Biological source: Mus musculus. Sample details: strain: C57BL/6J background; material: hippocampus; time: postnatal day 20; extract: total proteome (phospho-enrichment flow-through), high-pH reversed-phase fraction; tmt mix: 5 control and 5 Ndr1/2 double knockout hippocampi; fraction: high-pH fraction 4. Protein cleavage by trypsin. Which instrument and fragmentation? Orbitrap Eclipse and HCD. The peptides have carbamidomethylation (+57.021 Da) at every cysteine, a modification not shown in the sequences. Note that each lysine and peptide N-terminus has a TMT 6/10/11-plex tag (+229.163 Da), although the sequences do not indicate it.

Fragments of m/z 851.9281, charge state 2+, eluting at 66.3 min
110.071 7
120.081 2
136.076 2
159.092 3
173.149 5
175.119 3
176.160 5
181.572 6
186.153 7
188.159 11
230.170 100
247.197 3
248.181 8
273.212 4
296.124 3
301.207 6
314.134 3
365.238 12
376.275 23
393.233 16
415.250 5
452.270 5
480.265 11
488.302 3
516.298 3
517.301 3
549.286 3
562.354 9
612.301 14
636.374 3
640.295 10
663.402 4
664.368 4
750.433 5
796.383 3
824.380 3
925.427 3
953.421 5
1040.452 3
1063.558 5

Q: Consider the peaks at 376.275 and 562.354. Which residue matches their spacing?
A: The match is tryptophan (W): gap 186.079, residue mass 186.079.

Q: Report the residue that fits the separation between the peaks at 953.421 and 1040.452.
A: It works out to 87.031, which fits serine (S) (residue mass 87.032).

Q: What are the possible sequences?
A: YSCPSESTWK - firm, 99%

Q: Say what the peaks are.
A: 376.28 y1; 562.35 y2; 663.40 y3; 750.43 y4; 1063.56 y7; 612.30 y8(2+); 393.23 b1; 480.27 b2; 640.30 b3; 824.38 b5; 953.42 b6; 1040.45 b7; 365.24 a1; 452.27 a2; 796.38 a5; 925.43 a6; 296.12 PSE-H2O internal; 314.13 PSE internal; 136.08 imm Y; 159.09 imm W; 230.17 tag ion

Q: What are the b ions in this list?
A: b1, b2, b3, b5, b6 and b7.